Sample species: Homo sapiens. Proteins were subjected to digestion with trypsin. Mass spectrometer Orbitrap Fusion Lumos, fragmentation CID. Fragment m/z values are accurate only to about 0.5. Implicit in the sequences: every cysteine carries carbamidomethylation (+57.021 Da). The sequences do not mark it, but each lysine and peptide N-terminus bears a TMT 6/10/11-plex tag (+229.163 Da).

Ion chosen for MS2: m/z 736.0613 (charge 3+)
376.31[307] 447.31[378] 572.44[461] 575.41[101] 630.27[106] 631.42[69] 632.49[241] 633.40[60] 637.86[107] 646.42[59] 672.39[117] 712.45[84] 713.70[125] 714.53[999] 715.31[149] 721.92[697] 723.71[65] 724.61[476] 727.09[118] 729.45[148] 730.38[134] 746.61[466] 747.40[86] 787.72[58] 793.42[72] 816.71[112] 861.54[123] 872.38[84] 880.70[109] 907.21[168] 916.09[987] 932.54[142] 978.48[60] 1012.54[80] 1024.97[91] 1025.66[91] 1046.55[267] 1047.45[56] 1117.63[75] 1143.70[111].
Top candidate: VNATVPSNMMSVNGQAK
Probability correct: 99%
Other candidates: none found
Modifications: only the fixed ones
Formula: C87[13C]8H162N24[15N]2O29S2
Error: -1.4 ppm
Organism: Homo sapiens
Neutral mass: 2205.162 Da
Fragment assignments: 376.31 y1, 447.31 y2, 572.44 b9(2+), 575.41 y3, 632.49 y4, 633.40 y4 13C, 637.86 b10(2+), 672.39 b11-H2O(2+), 714.53 b5, 721.92 b12-H2O(2+), 729.45 y5-NH3, 746.61 y5, 793.42 b6-H2O, 816.71 b14(2+), 880.70 b15(2+), 907.21 b16-H2O(2+), 916.09 b16(2+), 932.54 y7, 1012.54 b8, 1143.70 b9